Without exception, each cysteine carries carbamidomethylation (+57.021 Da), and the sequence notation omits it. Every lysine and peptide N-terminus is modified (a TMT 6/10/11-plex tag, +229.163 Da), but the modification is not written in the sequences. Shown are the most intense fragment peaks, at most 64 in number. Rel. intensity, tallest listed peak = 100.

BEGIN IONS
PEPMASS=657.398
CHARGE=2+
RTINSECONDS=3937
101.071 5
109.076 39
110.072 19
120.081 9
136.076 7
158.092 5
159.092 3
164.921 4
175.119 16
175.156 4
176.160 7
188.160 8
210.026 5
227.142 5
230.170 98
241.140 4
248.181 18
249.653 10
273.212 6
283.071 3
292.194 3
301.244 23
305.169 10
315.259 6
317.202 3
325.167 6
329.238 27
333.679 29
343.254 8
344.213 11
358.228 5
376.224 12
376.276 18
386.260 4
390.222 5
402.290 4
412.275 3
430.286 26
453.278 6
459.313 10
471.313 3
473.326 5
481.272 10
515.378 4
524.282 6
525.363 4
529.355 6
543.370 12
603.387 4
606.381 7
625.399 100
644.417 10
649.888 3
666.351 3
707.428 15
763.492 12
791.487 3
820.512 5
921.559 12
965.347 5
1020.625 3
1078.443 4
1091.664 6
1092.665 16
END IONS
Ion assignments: [(376.276, "y1 +K"), (329.238, "b1 +V"), (430.286, "b2 +T"), (543.370, "b3 +I"), (644.417, "b4 +T"), (791.487, "b5 +F"), (459.313, "y2-64"), (606.381, "y3-64"), (707.428, "y4-64"), (820.512, "y5-64"), (921.559, "y6-64"), (412.275, "b2-18"), (525.363, "b3-18"), (301.244, "a1"), (402.290, "a2"), (515.378, "a3"), (763.492, "a5"), (625.399, "parent-64^2+"), (120.081, "imm(F)"), (230.170, "tag ion")]
Candidate: VTITFM[Oxidation]K
Match confidence: confident, 99%
Runners-up: none in contention
Chemical formula: C55[13C]8H106N10[15N]2O15S | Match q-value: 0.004 | Source protein: Serine/threonine-protein phosphatase 5 (Ppp5c, Q60676) | Position in protein: 186-192 | Protein's organism: Mus musculus | Precursor neutral mass: 1312.781 Da | Order not fixed by the main ion series: none

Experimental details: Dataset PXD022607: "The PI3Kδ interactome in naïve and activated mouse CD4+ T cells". Taxon: Mus musculus. Recorded for this sample: material: CD4+ T cell blasts; extract: streptavidin affinity purification; mixed: p110δ-AviTag vs control pull-down, unstimulated vs TCR-stimulated. The digesting enzyme was trypsin. The fragmentation method was HCD, and the measurements were made on Q Exactive Plus.